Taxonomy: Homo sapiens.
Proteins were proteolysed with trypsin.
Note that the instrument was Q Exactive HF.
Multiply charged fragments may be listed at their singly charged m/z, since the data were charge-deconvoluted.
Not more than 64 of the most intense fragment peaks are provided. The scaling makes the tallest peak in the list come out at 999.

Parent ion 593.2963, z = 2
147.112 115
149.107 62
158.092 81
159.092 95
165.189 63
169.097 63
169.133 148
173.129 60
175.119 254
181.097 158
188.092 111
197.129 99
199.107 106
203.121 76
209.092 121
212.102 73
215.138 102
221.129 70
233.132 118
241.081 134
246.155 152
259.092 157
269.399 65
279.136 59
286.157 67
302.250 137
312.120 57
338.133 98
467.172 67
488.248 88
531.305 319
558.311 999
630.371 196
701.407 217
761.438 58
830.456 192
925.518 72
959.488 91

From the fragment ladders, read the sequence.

The 2+ precursor at m/z 593.2963 corresponds to a neutral mass of 1184.578 Da.

Starting from water plus a proton (19.018), the y series reads from the C-terminus:
y1 175.119: +156.101 = R
y2 246.155: +71.036 = A
y4 531.305: +285.150 = a gap that fits E + R, or V + W (order open)
y5 630.371: +99.066 = V
y6 701.407: +71.036 = A
y7 830.456: +129.049 = E
y8 959.488: +129.032 = E
What remains between the final y ion and the whole peptide (MH+)? 226.10 = a gap that fits E + P (order open)

Together the steps give [226.10 Da]EEAV[285.150 Da]AR, with each open stretch written as its mass.

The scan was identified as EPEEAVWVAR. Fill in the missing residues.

The gap of 226.10 is EP, calculated 226.095.
The gap of 285.150 is WV, calculated 285.148.
Peptide mass: 1184.583 Da (calculated).

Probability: 99%
Peak labels:
- y_1-NH3, 158.092
- imm(W), 159.092
- y_1, 175.119
- a_2, 199.107
- b_2-H2O, 209.092
- y_2, 246.155
- b_3-H2O, 338.133
- b_4-H2O, 467.172
- y_4, 531.305
- y_5, 630.371
- y_6, 701.407
- y_7, 830.456
- y_8, 959.488